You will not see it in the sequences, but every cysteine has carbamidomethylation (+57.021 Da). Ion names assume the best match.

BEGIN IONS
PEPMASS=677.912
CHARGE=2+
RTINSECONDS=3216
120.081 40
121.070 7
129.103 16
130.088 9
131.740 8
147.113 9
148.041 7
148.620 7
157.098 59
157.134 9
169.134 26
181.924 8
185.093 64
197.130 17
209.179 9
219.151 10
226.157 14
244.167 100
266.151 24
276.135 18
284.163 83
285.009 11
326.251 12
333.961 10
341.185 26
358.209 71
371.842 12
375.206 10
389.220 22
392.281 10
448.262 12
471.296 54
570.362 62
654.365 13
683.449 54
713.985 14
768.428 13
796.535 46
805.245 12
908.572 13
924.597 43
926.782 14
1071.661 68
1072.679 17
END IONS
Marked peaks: {"y1 +K": 147.113, "y2 +P": 244.167, "y3 +N": 358.209, "y4 +I": 471.296, "y5 +V": 570.362, "y6 +I": 683.449, "y7 +L": 796.535, "y8 +Q": 924.597, "y9 +F": 1071.661, "b2 +SP": 185.093, "b3 +V": 284.163, "y1-18": 129.103, "y1-17": 130.088, "y2-18": 226.157, "y3-17": 341.185, "b3-18": 266.151, "b6-18": 654.365, "b7-17": 768.428, "a2": 157.098, "PV-28 internal": 169.134, "PV internal": 197.130, "FQ internal": 276.135, "VFQ internal": 375.206, "FQL internal": 389.220, "imm(F)": 120.081}
Rank 1: SPVFQLIVINPK
Confidence: almost certain
Formula: C65H107N15O16
Monoisotopic mass: 1353.8020 Da
Organism: Homo sapiens
Precursor neutral mass: 1353.809 Da

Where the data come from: The sample derives from Homo sapiens. Cleavage enzyme: trypsin. How were the ions fragmented? By HCD.